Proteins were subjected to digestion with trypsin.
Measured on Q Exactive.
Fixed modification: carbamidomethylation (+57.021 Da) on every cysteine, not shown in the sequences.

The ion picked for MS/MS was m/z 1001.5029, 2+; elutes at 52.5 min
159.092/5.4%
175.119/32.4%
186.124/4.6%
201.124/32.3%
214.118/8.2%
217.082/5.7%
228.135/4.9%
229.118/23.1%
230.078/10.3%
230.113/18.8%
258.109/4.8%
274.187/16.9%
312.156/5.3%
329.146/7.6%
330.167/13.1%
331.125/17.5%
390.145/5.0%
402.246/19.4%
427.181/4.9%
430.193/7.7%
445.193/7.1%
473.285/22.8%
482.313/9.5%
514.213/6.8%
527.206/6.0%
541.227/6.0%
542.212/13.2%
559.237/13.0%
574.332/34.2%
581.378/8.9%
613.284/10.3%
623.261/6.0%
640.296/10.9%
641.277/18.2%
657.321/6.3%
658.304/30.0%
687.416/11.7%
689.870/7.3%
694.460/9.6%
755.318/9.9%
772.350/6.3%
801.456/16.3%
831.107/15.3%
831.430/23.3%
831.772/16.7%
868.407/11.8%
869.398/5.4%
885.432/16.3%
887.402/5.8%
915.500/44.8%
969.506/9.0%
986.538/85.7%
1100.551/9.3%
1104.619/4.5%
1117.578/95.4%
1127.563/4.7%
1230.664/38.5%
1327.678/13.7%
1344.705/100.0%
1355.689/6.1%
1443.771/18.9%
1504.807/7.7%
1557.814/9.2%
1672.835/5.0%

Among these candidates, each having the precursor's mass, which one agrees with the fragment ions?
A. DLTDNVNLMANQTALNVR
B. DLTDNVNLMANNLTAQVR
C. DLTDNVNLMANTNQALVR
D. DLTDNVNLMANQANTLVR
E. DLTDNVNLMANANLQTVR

Option B, DLTDNVNLMANNLTAQVR. b and y ions matched: 18 for A, 22 for B, 18 for C, 18 for D and 18 for E.

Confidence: confident
Annotated peaks: [(175.119, "y1"), (186.124, "int. NV-CO"), (201.124, "a2"), (214.118, "int. NV"), (217.082, "int. TD"), (228.135, "int. NL"), (229.118, "b2"), (230.078, "int. DN"), (274.187, "y2"), (312.156, "b3-H2O"), (329.146, "int. DNV"), (330.167, "b3"), (331.125, "int. TDN"), (402.246, "y3"), (427.181, "b4-H2O"), (430.193, "int. TDNV"), (445.193, "b4"), (473.285, "y4"), (541.227, "b5-H2O"), (542.212, "b5-NH3"), (559.237, "b5"), (574.332, "y5"), (640.296, "b6-H2O"), (641.277, "b6-NH3"), (658.304, "b6"), (687.416, "y6"), (755.318, "b7-NH3"), (772.350, "b7"), (801.456, "y7"), (868.407, "b8-NH3"), (885.432, "b8"), (915.500, "y8"), (969.506, "y9-NH3"), (986.538, "y9"), (1100.551, "y10-NH3"), (1117.578, "y10"), (1230.664, "y11"), (1327.678, "y12-NH3"), (1344.705, "y12"), (1443.771, "y13"), (1557.814, "y14"), (1672.835, "y15")]